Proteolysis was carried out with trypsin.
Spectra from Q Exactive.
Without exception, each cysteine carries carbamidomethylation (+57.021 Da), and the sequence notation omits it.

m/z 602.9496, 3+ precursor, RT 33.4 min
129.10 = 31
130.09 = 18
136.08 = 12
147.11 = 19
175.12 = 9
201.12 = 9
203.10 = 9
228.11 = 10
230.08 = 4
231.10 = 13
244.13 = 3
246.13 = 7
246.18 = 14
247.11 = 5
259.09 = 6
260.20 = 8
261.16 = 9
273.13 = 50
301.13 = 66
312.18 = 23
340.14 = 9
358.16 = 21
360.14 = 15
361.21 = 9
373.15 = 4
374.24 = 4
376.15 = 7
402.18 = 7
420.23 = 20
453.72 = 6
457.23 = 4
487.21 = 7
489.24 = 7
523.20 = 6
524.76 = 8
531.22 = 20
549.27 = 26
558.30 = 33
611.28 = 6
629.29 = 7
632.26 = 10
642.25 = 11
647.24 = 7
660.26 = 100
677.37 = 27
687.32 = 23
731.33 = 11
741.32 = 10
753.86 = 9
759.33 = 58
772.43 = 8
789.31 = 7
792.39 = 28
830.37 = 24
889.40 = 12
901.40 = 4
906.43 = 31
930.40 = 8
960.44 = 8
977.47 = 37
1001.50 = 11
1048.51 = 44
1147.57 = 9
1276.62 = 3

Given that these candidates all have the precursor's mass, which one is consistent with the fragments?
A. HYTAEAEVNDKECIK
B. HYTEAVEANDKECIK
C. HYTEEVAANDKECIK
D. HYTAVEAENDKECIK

It's C: HYTEEVAANDKECIK.

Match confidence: confident, 99%
Marked peaks:
129.10 → y1-H2O+
130.09 → y1-NH3+
136.08 → imm. Y
147.11 → y1+
203.10 → internal-TE-CO
230.08 → internal-ND
231.10 → internal-TE
244.13 → internal-DK
259.09 → internal-EE
260.20 → y2+
273.13 → a2+
301.13 → b2+
358.16 → internal-EEV
360.14 → internal-TEE
402.18 → b3+
420.23 → y3+
453.72 → y7++
487.21 → internal-NDKE
489.24 → y8++
523.20 → internal-YTEE
524.76 → y9++
531.22 → b4+
549.27 → y4+
632.26 → a5+
642.25 → b5-H2O+
660.26 → b5+
677.37 → y5+
741.32 → b6-H2O+
753.86 → y13++
759.33 → b6+
792.39 → y6+
830.37 → b7+
889.40 → y7-NH3+
901.40 → b8+
906.43 → y7+
960.44 → y8-NH3+
977.47 → y8+
1048.51 → y9+
1276.62 → y11+